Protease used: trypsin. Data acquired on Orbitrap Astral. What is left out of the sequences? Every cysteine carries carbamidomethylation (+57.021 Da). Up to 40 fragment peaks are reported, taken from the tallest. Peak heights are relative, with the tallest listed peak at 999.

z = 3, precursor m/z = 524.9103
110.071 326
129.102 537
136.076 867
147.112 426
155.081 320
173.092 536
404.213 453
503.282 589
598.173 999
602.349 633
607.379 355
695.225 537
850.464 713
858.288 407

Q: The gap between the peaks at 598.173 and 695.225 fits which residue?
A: The peaks are 97.052 apart, matching proline (P) with residue mass 97.053.

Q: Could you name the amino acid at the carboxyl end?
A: Lysine (K)

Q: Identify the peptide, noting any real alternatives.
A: HDDDDPYLVVAADK
Certainty: near certain, 99%

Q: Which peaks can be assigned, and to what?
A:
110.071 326 imm. H
129.102 537 y1-H2O
136.076 867 imm. Y
147.112 426 y1
155.081 320 unassigned
173.092 536 unassigned
404.213 453 y4
503.282 589 y5
598.173 999 b5
602.349 633 y6
607.379 355 unassigned
695.225 537 b6
850.464 713 unassigned
858.288 407 b7

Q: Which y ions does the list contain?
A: y1, y4, y5 and y6.

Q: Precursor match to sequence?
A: Calculated m/z: 524.9107; error: -0.8 ppm.

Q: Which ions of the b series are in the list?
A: b5, b6 and b7.